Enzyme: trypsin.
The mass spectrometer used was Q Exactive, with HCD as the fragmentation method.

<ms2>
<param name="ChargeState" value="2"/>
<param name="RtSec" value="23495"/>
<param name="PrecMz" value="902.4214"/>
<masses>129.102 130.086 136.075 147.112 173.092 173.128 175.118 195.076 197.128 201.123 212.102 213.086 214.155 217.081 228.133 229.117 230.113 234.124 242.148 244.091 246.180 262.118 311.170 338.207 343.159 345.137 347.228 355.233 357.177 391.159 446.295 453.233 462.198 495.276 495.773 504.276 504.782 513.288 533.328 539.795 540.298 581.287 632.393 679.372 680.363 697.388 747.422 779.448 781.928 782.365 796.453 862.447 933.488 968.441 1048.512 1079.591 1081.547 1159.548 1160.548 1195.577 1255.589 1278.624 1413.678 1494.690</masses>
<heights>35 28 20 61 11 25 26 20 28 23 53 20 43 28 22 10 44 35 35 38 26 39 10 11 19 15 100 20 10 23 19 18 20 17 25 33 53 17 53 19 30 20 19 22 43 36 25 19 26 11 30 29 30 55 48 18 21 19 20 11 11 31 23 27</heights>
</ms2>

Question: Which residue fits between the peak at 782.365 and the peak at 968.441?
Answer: The gap is 186.076, which matches tryptophan (W), residue mass 186.079.

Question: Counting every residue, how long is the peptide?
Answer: The peptide has 14 residues.

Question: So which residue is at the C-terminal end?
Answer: Arginine, R.

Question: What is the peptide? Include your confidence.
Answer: NFEAFNLWTDDYLR
Estimated probability: 99%

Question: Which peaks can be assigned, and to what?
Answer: 136.08 immonium Y, 175.12 y(1), 234.12 a(2), 262.12 b(2), 391.16 b(3), 462.20 b(4), 782.37 y(6), 968.44 y(7), 1195.58 y(9), 1413.68 y(11)
Likely also present: QLIDQVVQTALSETQDADDVSVTVK [z=3] - 147.11 y(1), 242.15 b(2), 246.18 y(2), 347.23 y(3), 355.23 b(3), 446.30 y(4), 533.33 y(5), 632.39 y(6), 697.39 b(6), 747.42 y(7), 796.45 b(7), 862.45 y(8), 933.49 y(9), 1048.51 y(10)